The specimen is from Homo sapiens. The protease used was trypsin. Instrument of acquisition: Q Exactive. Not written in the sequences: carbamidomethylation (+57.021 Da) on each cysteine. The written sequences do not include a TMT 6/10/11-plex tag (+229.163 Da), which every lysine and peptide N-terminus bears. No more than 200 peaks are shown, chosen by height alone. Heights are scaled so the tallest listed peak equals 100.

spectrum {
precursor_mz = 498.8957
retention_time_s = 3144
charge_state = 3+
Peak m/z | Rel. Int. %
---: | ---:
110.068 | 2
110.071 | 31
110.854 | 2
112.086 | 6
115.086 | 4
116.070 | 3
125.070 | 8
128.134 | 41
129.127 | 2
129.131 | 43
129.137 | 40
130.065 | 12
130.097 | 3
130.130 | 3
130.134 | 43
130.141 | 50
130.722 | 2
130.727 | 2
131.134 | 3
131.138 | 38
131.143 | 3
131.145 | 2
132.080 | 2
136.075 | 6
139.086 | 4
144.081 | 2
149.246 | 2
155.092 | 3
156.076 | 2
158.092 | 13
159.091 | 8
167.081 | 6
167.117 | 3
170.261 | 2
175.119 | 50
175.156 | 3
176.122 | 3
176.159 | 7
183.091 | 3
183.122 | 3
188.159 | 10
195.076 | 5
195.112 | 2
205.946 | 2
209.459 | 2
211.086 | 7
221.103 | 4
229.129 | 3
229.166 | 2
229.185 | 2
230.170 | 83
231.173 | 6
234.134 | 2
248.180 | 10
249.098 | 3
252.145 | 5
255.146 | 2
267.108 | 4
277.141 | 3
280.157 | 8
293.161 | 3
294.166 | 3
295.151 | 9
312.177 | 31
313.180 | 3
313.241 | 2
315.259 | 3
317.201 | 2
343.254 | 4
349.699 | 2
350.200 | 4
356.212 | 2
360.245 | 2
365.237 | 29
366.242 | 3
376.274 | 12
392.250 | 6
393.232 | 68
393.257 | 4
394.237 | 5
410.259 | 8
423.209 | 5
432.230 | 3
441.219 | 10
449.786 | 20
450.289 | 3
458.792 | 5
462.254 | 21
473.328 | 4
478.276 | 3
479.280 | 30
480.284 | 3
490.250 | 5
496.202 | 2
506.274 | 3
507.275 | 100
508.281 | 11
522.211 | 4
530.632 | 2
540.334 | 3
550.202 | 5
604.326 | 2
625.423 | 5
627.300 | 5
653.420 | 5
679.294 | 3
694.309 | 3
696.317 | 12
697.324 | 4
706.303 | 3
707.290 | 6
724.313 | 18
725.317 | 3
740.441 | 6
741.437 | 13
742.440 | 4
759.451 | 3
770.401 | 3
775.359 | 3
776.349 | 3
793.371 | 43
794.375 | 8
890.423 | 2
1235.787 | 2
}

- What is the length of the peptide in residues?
  The peptide has 9 residues.

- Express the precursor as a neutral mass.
  1493.665 Da; that is (m/z − 1.00728) times 3.

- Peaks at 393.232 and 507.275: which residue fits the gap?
  Gap of 114.043 observed, consistent with residue mass 114.043 for asparagine (N).

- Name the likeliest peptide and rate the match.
  1. YNPPS(ph)WEHR: 0.99

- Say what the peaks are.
  immonium H 110.07
immonium R-17 112.09
reporter 128.13
reporter 129.13
reporter 129.13
reporter 129.14
reporter 130.13
reporter 130.13
reporter 130.14
reporter 131.13
reporter 131.14
reporter 131.14
reporter 131.15
immonium Y 136.08
y1-17 158.09
immonium W 159.09
int. PP-28 167.12
y1 175.12
y1+i 176.12
int. PP 195.11
cleaved tag 230.17
cleaved tag+i 231.17
int. EH-18 249.10
int. EH 267.11
y2-18 294.17
y2-17 295.15
y2 312.18
y2+i 313.18
a1 365.24
a1+i 366.24
b1 393.23
b1+i 394.24
y3-18 423.21
y3 441.22
a2 479.28
a2+i 480.28
b2-17 490.25
b2 507.28
b2+i 508.28
b3 604.33
y4 627.30
y5-98 696.32
y5-98+i 697.32
b5-98 770.40
y6-98 793.37
y6-98+i 794.38
y7-98 890.42

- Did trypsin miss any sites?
  Zero.

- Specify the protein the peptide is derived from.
  Myotubularin-related protein 5 (SBF1, O95248), residues 1074 to 1082.

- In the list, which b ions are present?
  b1, b2 and b3.

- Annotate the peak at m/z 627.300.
  That peak, m/z 627.300, is y4: the last 4 residues (WEHR), charge 1+.